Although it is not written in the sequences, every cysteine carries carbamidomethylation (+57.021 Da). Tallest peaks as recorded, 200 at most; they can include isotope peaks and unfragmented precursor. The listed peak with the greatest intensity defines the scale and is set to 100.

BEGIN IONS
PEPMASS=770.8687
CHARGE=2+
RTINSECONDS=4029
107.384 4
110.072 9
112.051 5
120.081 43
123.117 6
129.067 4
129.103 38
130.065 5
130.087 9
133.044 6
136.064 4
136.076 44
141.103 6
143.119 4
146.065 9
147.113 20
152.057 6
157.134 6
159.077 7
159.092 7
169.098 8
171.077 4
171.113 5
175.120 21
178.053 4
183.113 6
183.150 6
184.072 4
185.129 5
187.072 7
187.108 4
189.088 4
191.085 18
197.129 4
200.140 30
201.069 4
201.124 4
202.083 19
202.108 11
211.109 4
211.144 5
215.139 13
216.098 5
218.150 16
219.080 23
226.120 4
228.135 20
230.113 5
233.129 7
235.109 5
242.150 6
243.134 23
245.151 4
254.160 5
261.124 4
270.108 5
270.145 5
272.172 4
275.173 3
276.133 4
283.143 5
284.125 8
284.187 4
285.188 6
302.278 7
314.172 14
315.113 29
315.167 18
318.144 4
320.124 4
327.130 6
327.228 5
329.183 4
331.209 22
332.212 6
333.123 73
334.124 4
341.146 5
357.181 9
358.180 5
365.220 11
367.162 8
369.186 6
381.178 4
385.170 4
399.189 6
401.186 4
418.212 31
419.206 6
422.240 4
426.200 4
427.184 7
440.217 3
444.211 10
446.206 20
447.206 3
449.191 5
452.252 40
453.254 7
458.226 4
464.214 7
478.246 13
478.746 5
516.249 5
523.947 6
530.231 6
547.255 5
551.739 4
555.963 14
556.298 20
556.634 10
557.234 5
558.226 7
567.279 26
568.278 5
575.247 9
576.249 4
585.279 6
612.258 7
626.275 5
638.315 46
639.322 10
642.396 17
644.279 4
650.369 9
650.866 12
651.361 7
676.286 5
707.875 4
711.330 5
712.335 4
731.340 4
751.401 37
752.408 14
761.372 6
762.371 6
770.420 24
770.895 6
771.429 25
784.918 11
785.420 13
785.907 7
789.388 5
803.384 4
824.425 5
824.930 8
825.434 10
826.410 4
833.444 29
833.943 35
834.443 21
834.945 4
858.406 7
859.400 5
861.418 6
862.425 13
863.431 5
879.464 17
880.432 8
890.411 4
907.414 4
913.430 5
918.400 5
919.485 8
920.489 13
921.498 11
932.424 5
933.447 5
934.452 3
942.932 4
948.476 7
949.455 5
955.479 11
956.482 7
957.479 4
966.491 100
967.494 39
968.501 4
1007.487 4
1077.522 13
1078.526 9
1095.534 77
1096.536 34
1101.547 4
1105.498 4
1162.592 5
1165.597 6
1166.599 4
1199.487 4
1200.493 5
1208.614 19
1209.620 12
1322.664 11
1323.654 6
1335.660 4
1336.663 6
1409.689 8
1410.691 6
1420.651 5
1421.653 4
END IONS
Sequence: MSNLESQLADSFAK, near certain
PTMs: none
Monoisotopic mass: 1539.7239 Da
Mass error: -0.7 ppm
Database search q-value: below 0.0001
Protein: Phosphoadenylyl-sulfate reductase (Thioredoxin) (Esi_0274_0029, D7FUM6)
Protein's organism: Ectocarpus siliculosus
Measured neutral mass: 1539.723 Da
Residues whose order the peaks leave open: none
Ions assigned:
120.081  imm(F)
129.103  y1-H2O
130.087  y1-NH3
147.113  y1
157.134  int LA-CO
159.077  int AD-CO
184.072  int SN-H2O
185.129  int LA
187.072  int AD
191.085  a2
200.140  y2-H2O
201.069  b2-H2O
201.124  y2-NH3
202.083  int SN
215.139  int LE-CO
216.098  int SQ
218.150  y2
219.080  b2
228.135  int NL
235.109  int SF
242.150  int QL
243.134  int LE
315.113  b3-H2O
315.167  int SNL
329.183  int SQL
333.123  b3
334.124  b3+i
365.220  y3
418.212  a4
444.211  int SNLE
446.206  b4
447.206  b4+i
452.252  y4
453.254  y4+i
458.226  int LESQ
547.255  a5
557.234  b5-H2O
558.226  b5-NH3
567.279  y5
568.278  y5+i
575.247  b5
576.249  b5+i
638.315  y6
639.322  y6+i
644.279  b6-H2O
751.401  y7
752.408  y7+i
862.425  y8-NH3
863.431  y8-NH3+i
879.464  y8
948.476  y9-H2O
949.455  y9-NH3
966.491  y9
967.494  y9+i
968.501  y9+2i
1077.522  y10-H2O
1078.526  y10-H2O+i
1095.534  y10
1096.536  y10+i
1208.614  y11
1209.620  y11+i
1322.664  y12
1409.689  y13
1410.691  y13+i

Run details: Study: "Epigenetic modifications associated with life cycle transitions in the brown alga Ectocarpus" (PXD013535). Sampled organism(s): Ectocarpus siliculosus. Recorded for this sample: strain: Ec32; material: histones from isolated nuclei; extract: acid-extracted histones, SDS-PAGE gel band, protease digest. The digest was prepared with trypsin. Instrument = Q Exactive HF-X; fragmentation = HCD.